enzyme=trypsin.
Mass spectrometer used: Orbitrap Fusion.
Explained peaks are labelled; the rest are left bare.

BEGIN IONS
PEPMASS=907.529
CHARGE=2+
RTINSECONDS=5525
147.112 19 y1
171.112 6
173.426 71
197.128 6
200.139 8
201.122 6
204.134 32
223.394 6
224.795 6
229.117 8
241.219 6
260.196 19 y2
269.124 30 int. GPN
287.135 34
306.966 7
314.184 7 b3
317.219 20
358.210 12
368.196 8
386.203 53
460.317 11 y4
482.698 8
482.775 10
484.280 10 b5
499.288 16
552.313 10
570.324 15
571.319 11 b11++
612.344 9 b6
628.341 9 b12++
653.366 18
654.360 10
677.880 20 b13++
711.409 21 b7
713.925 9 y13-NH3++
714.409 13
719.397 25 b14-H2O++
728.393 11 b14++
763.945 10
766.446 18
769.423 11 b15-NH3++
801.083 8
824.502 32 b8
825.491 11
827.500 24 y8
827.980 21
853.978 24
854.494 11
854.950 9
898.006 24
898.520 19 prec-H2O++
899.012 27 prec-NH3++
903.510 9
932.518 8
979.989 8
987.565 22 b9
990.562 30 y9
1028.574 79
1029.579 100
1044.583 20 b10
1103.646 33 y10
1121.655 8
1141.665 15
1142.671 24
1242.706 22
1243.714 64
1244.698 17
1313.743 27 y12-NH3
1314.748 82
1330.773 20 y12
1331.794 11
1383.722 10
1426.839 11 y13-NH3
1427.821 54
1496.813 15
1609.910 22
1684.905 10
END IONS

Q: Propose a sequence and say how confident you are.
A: KGQGIQVIYGPNVTVIK, high, 99%
Likely interfering peptide: GTQVIATIPSREELLGK/2 at m/z 906.51, with y2 = 204.134 | b3 = 287.135 | y3 = 317.219 | b4 = 386.203 | b5 = 499.288 | b6 = 570.324 | y9 = 1028.574 | y11 = 1242.706